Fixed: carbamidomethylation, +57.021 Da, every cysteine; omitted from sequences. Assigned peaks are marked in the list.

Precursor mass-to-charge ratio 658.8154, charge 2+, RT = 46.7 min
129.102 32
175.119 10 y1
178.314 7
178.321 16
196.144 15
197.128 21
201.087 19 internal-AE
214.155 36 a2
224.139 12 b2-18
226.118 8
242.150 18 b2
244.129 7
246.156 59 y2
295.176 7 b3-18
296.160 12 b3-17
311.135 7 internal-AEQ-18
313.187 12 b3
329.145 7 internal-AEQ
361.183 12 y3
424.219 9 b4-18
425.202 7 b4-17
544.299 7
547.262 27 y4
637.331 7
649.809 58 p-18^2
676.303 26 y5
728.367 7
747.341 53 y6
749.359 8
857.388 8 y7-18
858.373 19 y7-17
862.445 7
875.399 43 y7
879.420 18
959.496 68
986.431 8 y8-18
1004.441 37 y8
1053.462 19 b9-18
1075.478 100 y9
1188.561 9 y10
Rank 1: QLAEQAEWDAR
Probability: 0.99
Modified residues: none
Chemical formula: C56H85N17O20
Calculated mass: 1315.6157 Da
Precursor error: +0.4 ppm
Precursor neutral mass: 1315.616 Da

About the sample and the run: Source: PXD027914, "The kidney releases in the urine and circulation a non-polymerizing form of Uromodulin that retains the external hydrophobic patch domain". Experimental condition: organism: Homo sapiens; method: Orbitrap Fusion Lumos, trypsin digest, EThcD. The sample was digested using trypsin. The fragments were produced by HCD.